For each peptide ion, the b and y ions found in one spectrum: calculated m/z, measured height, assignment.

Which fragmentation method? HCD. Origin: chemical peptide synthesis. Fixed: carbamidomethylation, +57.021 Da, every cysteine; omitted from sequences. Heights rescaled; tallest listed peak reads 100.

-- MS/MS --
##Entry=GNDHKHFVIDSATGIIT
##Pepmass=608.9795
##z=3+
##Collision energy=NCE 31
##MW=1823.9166
# Ion m/z	Abund	annotation
120.066	32	y1
233.150	27	y2
424.158	3	b4
468.228	4	b8^2+
524.770	3	b9^2+
552.253	2	b5
582.283	6	b10^2+
625.799	10	b11^2+
661.318	15	b12^2+
711.842	9	b13^2+
740.352	100	b14^2+
796.894	51	b15^2+
836.380	2	b7
853.436	4	b16^2+
935.448	4	b8
1048.532	3	b9
1163.559	2	b10
1479.698	3	b14

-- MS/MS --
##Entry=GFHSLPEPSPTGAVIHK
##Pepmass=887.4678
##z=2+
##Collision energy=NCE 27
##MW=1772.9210
# Ion m/z	Abund	annotation
284.172	10	y2
342.156	19	b3
397.256	4	y3
429.188	27	b4
525.256	11	b10^2+
542.272	35	b5
616.835	1	y12^2+
624.383	2	y6
639.325	1	b6
768.367	9	b7
785.423	11	y15^2+
814.415	5	b16^2+
822.483	5	y8
909.515	1	y9
952.452	1	b9
1006.568	22	y10
1135.611	3	y11
1232.663	100	y12
1345.747	8	y13
1377.680	4	b14
1432.779	10	y14
1490.764	6	b15

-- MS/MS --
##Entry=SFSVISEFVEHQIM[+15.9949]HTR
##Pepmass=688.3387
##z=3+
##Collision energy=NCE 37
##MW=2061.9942
# Ion m/z	Abund	annotation
175.119	9	y1
207.116	100	y3^2+
235.108	28	b2
276.167	5	y2
322.140	14	b3
413.226	8	y3
469.735	5	y7^2+
534.256	4	y8^2+
560.261	5	y4
583.790	3	y9^2+
657.325	5	y10^2+
673.345	5	y5
721.846	2	y11^2+
765.362	9	y12^2+
801.404	8	y6
821.904	7	y13^2+
871.438	2	y14^2+
894.425	2	b15^2+
914.954	2	y15^2+
938.463	9	y7
1067.505	8	y8
1166.573	3	y9

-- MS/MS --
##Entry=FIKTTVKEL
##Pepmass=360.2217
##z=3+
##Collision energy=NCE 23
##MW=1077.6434
# Ion m/z	Abund	annotation
132.102	23	y1
245.655	4	b4^2+
261.160	12	b2
296.179	5	b5^2+
389.239	53	y3
409.753	80	y7^2+
466.295	100	y8^2+
474.282	14	b8^2+
488.308	31	y4
490.302	4	b4
589.356	14	y5
591.350	12	b5
690.403	62	y6
818.498	7	y7

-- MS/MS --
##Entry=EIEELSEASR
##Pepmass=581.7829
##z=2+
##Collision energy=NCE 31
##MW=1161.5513
# Ion m/z	Abund	annotation
175.119	9	y1
243.134	19	b2
262.151	10	y2
331.677	3	y6^2+
333.188	25	y3
372.177	9	b3
462.231	21	y4
501.219	4	b4
549.263	100	y5
662.347	62	y6
791.389	52	y7
920.432	89	y8

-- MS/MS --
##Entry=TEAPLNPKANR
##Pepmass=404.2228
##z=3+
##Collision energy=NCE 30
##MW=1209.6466
# Ion m/z	Abund	annotation
175.119	5	y1
231.098	51	b2
289.162	4	y2
293.177	12	y5^2+
302.135	3	b3
350.198	22	y6^2+
360.199	12	y3
406.741	13	y7^2+
455.267	100	y8^2+
488.294	7	y4
490.785	73	y9^2+
555.307	9	y10^2+
585.347	82	y5
699.390	35	y6
812.474	20	y7
909.526	7	y8

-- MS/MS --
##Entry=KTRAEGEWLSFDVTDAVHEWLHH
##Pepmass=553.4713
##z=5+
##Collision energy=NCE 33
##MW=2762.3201
# Ion m/z	Abund	annotation
136.078	16	y3^3+
156.077	100	y1
293.136	9	y2
386.701	6	b7^2+
386.868	3	b10^3+
406.220	4	y3
415.532	2	y10^3+
429.704	10	y6^2+
479.238	3	y7^2+
479.741	38	b8^2+
514.757	10	y8^2+
536.283	29	b9^2+
572.270	11	y9^2+
579.799	21	b10^2+
586.331	4	b5
592.299	6	y4
622.794	34	y10^2+
643.352	3	b6
672.328	14	y11^2+
710.846	19	b12^2+
721.342	9	y5
729.842	17	y12^2+
760.381	2	b13^2+
772.395	8	b7
803.376	5	y13^2+
846.892	3	y14^2+
858.401	10	y6
957.469	3	y7
958.474	6	b8
1028.506	2	y8
1071.558	1	b9
1143.533	1	y9
1244.581	1	y10